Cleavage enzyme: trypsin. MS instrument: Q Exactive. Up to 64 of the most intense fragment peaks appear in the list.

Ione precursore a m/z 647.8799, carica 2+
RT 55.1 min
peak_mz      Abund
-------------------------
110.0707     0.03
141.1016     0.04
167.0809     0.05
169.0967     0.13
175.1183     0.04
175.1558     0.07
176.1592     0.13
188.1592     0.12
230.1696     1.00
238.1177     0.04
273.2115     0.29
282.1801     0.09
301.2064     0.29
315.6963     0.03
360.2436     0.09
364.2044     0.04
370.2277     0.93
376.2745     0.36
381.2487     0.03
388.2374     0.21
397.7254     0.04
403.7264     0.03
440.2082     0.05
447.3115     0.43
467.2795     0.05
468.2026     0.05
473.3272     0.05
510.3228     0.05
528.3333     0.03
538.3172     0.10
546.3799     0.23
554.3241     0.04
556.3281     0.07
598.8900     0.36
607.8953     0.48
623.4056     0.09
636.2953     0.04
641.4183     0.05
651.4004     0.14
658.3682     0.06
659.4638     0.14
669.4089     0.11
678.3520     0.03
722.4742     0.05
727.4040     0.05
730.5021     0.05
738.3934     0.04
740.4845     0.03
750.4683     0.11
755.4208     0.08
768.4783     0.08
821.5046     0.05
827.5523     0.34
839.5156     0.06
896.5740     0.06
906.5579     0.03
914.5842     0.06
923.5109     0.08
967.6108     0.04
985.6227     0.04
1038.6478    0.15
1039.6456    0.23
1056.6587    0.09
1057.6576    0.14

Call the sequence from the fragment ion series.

The 2+ precursor ion, m/z 647.8799, has neutral mass 1293.745 Da.

y series | from C-terminus | start H2O + H+ (19.018):
y1 376.2745: +357.2567 = K(+229.16)
y2 447.3115: +71.0370 = A
y3 546.3799: +99.0684 = V
y4 659.4638: +113.0839 = L/I
y5 730.5021: +71.0383 = A
y6 827.5523: +97.0502 = P
Subtracting the last y ion from MH+: 467.20 = a stretch of undetermined residues

b ladder from the N-terminus, baseline proton = 1.007:
b1 301.2064: +300.1991 = A with the terminal +229.16
b2 468.2026: +166.9962 = S(+79.97)
b4 636.2953: +168.0927 = a gap that may be A + P (this step gives no order)

The match is [TMT6plex]-AS[Phospho]PALVAK[TMT6plex] (calculated mass 1293.746 Da). Note that the steps do not separate L from I.

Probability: 99%
Assigned peaks: {"int. PA-CO": 141.1016, "int. PA": 169.0967, "whole tag": 230.1696, "a1": 273.2115, "int. PAL": 282.1801, "b1": 301.2064, "b2-H3PO4": 370.2277, "y1": 376.2745, "int. PALV": 381.2487, "a2": 440.2082, "y2": 447.3115, "b3-H3PO4": 467.2795, "b2": 468.2026, "b4-H3PO4": 538.3172, "y3": 546.3799, "parent-H3PO4^2+": 598.8900, "b4": 636.2953, "b5-H3PO4": 651.4004, "y4": 659.4638, "y5": 730.5021, "b6-H3PO4": 750.4683, "b7-H3PO4": 821.5046, "y6": 827.5523, "y7-H3PO4": 896.5740}